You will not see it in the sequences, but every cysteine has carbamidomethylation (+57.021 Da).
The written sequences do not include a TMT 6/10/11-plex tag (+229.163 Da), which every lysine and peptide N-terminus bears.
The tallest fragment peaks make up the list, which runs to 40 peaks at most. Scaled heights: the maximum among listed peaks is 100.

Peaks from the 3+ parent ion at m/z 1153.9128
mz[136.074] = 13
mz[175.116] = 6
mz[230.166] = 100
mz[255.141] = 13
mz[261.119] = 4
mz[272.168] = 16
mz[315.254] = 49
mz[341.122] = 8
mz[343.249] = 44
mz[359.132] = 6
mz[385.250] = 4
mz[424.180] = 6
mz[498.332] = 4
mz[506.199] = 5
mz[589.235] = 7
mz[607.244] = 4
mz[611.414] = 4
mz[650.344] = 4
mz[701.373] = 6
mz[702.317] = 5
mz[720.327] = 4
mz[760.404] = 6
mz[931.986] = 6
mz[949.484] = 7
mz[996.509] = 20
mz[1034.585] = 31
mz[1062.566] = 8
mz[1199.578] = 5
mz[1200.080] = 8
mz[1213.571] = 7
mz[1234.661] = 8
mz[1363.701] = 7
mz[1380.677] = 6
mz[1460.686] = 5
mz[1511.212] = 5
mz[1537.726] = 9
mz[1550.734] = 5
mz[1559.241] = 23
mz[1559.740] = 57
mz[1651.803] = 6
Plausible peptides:
* IPTCFTLYQDEITEREAEPYYLLLPR (0.99)
Modified residues: only the fixed ones | Backbone bonds with an ion: 15 of 25 | From protein: Autophagy protein 5 (Atg5, Q99J83) | Protein positions: 16-41 | Organism: Mus musculus | Neutral mass: 3458.717 Da | Stretches of unproven order: P2-C4, F5-T6, Y8-D10, I12-E14, A17-E18, P19-Y21
Assigned peaks:
  136.074 imm. Y
  175.116 y1
  230.166 cleaved tag
  255.141 y2-NH3
  261.119 int. PY
  272.168 y2
  315.254 a1
  341.122 int. PTC-H2O
  343.249 b1
  359.132 int. PTC
  385.250 y3
  424.180 int. PYY
  498.332 y4
  506.199 int. PTCF
  607.244 int. PTCFT
  611.414 y5
  650.344 int. PYYLL
  701.373 b4
  720.327 int. PTCFTL
  760.404 y12^2
  931.986 y15^2
  949.484 b6
  996.509 y16^2
  1034.585 y8
  1062.566 b7
  1199.578 y19^2
  1200.080 y19^2 13C
  1213.571 b18^2
  1234.661 y10
  1363.701 y11
  1550.734 y25-NH3^2
  1559.241 y25^2
  1559.740 y25^2 13C

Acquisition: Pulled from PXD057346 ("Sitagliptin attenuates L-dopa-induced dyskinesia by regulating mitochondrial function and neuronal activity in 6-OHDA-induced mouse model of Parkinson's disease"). The sample originates from Mus musculus. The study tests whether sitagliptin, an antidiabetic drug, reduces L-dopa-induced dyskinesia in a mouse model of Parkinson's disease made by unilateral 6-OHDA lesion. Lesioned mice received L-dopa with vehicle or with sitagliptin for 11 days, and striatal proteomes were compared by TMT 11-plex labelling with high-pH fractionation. Sample details: run type: fraction series; material: striatum; mixed conditions: vehicle + L-dopa and sitagliptin + L-dopa; fraction: fraction 11. The protease used was trypsin. The instrument in this experiment was Orbitrap Exploris 240; ions were fragmented by HCD.